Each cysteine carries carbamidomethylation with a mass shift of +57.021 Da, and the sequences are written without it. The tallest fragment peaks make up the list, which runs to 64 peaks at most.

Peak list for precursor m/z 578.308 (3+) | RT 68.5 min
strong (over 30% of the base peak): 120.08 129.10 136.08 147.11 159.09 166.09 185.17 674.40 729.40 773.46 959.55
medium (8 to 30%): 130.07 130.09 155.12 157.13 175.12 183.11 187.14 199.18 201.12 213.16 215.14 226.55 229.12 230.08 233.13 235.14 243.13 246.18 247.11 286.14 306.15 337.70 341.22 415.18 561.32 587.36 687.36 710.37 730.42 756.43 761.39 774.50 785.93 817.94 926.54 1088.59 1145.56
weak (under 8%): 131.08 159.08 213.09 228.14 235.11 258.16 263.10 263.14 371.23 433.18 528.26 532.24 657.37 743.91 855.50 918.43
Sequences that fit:
1. VM(+15.99)LGDIEWVSGQVKR | 0.99
Modifications: oxidation on M2; Bond coverage: 9 of 14; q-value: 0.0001; Observed mass: 1731.902 Da; Order taken from the database: V1-M2, G4-D5, G11-K14
Identified fragments: immonium W (159.09), y1 (175.12), b2-CH4SO (183.11), b2 (247.11), LGD internal (286.14), y6++ (337.70), GDIE internal (415.18), M(+15.99)LGD internal (433.18), b5 (532.24), y5 (587.36), y6-NH3 (657.37), y6 (674.40), y12++ (687.36), b7-CH4SO (710.37), y13++ (743.91), y7-NH3 (756.43), y7 (773.46), y8 (959.55), y9 (1088.59)

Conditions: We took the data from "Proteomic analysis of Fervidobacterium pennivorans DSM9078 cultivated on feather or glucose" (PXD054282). The sample analysed here came from Fervidobacterium pennivorans DSM 9078. The study asks which enzymes the thermophilic anaerobe Fervidobacterium pennivorans DSM 9078 uses to degrade chicken feather keratin. Cells were grown with feather or glucose as the sole carbon source, and both the cellular proteome and the exoproteome were analysed by label-free shotgun proteomics. Recorded for this sample: strain: DSM 9078; genome: CP003260. Digestion was done with trypsin. Instrument of acquisition: Orbitrap Exploris 480.